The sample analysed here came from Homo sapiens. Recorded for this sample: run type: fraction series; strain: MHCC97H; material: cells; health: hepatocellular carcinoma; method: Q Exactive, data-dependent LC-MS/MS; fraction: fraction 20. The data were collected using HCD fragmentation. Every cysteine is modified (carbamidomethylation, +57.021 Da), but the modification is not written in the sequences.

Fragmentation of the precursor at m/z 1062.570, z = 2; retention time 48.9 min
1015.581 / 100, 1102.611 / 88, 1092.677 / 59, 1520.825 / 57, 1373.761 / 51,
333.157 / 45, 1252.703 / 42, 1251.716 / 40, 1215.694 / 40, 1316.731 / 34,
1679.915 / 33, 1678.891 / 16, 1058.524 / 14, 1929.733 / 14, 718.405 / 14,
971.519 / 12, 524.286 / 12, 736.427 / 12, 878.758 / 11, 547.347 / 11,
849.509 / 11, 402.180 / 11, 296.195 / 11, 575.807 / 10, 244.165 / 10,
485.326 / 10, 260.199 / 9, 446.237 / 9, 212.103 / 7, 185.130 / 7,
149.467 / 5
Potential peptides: {"AFNLSAFGTLSPSLGNSSILK": 0.99}
Elemental formula: C96H154N24O30
Monoisotopic mass: 2123.1263 Da
Bonds covered: 11 of 20
Observed mass: 2123.125 Da
Order not shown by the fragments: A1-N3, S5-A6, P12-L14, G15-N16, S17-I19, L20-K21
Peak annotations:
1015.581 / 100 [y10], 1102.611 / 88 [y11], 1092.677 / 59 [none], 1520.825 / 57 [y15], 1373.761 / 51 [y14],
333.157 / 45 [b3], 1252.703 / 42 [none], 1251.716 / 40 [none], 1215.694 / 40 [y12], 1316.731 / 34 [y13],
1679.915 / 33 [none], 1678.891 / 16 [y17], 1058.524 / 14 [none], 1929.733 / 14 [none], 718.405 / 14 [y7],
971.519 / 12 [none], 524.286 / 12 [none], 736.427 / 12 [none], 878.758 / 11 [none], 547.347 / 11 [y5],
849.509 / 11 [none], 402.180 / 11 [none], 296.195 / 11 [none], 575.807 / 10 [none], 244.165 / 10 [none],
485.326 / 10 [none], 260.199 / 9 [y2], 446.237 / 9 [b4], 212.103 / 7 [none], 185.130 / 7 [none],
149.467 / 5 [none]